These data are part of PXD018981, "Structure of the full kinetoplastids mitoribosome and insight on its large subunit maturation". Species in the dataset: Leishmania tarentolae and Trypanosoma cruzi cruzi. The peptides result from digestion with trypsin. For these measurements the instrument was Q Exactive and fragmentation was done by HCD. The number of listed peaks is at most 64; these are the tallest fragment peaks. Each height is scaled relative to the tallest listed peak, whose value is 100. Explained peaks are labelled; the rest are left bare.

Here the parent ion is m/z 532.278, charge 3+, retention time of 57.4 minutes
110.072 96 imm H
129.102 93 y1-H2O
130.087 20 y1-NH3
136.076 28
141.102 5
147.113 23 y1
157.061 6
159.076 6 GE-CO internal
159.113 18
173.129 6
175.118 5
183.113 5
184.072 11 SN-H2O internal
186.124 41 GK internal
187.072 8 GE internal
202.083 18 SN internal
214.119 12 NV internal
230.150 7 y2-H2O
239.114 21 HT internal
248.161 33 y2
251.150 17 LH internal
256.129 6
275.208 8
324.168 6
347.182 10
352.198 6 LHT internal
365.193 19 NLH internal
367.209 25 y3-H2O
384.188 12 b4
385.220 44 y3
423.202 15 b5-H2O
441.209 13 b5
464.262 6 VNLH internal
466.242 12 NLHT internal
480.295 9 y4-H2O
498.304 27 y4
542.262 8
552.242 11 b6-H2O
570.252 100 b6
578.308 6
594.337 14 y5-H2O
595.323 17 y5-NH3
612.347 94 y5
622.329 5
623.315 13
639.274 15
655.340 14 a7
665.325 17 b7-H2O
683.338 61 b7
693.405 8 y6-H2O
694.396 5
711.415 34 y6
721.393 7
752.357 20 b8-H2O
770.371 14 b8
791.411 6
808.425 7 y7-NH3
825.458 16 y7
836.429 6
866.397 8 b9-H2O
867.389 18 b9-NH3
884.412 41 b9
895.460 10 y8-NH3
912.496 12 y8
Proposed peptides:
1) (pyro)-QSGKGELSNVNLHTK - high
Molecular formula: C67H111N21O24 | Calculated mass: 1593.8111 Da | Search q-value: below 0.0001 | Protein: Uncharacterized protein (LtaPh_1912651, A0A640KEC3) | Position in protein: 60-74 | Taxon: Leishmania tarentolae